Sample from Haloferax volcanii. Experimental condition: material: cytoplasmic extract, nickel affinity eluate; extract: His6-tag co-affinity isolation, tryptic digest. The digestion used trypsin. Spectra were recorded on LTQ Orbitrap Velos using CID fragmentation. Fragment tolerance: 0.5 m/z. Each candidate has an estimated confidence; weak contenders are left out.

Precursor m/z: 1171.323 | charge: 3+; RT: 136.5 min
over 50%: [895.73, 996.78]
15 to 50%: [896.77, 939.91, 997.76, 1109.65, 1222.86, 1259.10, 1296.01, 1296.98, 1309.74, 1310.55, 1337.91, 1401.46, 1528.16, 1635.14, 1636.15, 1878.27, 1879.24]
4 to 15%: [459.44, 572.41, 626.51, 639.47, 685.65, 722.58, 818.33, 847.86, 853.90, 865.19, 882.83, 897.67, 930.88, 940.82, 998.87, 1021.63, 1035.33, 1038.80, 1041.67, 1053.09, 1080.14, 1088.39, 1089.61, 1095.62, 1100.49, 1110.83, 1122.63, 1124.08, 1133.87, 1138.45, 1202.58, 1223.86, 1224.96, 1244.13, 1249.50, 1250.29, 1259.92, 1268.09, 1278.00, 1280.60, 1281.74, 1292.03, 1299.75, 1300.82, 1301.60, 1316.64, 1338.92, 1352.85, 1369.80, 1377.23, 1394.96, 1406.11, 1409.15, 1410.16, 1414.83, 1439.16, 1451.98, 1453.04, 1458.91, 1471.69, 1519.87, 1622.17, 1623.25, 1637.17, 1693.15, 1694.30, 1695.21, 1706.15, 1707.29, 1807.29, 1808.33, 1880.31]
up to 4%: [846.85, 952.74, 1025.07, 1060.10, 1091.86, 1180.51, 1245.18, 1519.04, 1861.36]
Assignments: 459.44 y4 | 572.41 y5 | 685.65 y6 | 818.33 y15++ | 882.83 b9 | 895.73 y8 | 896.77 y8 M+1 | 930.88 b20-H2O++ | 939.91 b20++ | 996.78 y9 | 997.76 y9 M+1 | 1038.80 b10 | 1088.39 y22++ | 1133.87 y34+++ | 1202.58 y24++ or b25++ | 1222.86 b12 | 1223.86 b12 M+1 | 1259.10 b26++ | 1278.00 y12-H2O | 1296.01 y12 | 1296.98 y12 M+1 | 1337.91 b13 | 1338.92 b13 M+1 | 1394.96 b14 | 1409.15 y13 | 1410.16 y13 M+1 | 1451.98 b15 | 1453.04 b15 M+1 | 1622.17 b17 | 1623.25 b17 M+1 | 1635.14 y15 | 1636.15 y15 M+1 | 1693.15 b18 | 1694.30 b18 M+1 | 1706.15 y16 | 1707.29 y16 M+1 | 1807.29 b19 | 1808.33 b19 M+1 | 1878.27 b20 | 1879.24 b20 M+1
Proposed peptide: LLAEGIDGLRALDGGGLANAPEIEGITPLLINVAR - almost certain, 99%
Calculated monoisotopic mass: 3510.9410 Da
Intensity explained: 64%
Bond coverage: 18 of 34
Source protein: NADPH-dependent F420 reductase (npdG, A0A558GCE4)
Protein positions: 175-209
Organism: Haloferax volcanii
Neutral mass: 3510.947 Da